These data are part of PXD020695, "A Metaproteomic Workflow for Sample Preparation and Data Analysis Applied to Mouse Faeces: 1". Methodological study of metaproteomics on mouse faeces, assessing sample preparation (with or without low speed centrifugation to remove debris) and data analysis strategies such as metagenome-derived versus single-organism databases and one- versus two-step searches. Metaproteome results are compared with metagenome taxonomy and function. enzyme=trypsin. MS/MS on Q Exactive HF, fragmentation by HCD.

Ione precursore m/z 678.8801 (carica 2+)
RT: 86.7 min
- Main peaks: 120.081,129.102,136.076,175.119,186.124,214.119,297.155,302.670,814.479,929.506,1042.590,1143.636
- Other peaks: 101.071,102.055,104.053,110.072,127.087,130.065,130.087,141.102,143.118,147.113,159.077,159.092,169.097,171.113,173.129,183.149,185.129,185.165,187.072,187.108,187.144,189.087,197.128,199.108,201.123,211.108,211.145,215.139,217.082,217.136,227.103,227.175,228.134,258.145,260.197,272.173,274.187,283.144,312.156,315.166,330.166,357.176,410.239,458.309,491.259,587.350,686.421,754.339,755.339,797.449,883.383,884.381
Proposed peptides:
  NVTLDQVEAIVR 0.99
Mods: none
Elemental formula: C58H101N17O20
Calculated monoisotopic mass: 1355.7409 Da
Precursor mass error: +3.5 ppm
Backbone bonds with an ion: 9 of 11
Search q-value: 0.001
Observed mass: 1355.746 Da
Residues the ladder does not order: N1-V2, A9-I10
Annotation: Imm-Q at 101.07, Imm-E at 102.06, internal-VT-CO at 173.13, y1 at 175.12, internal-AI at 185.13, a2 at 186.12, internal-TL-CO at 187.14, internal-TL-H2O at 197.13, internal-VT at 201.12, b2 at 214.12, internal-TL at 215.14, internal-QV at 228.13, y2 at 274.19, b3-H2O at 297.16, internal-TLD-H2O at 312.16, b3 at 315.17, internal-TLD at 330.17, internal-LDQ at 357.18, b4-H2O at 410.24, y4 at 458.31, y5 at 587.35, y6 at 686.42, y7-NH3 at 797.45, y7 at 814.48, y8 at 929.51, y9 at 1042.59, y10 at 1143.64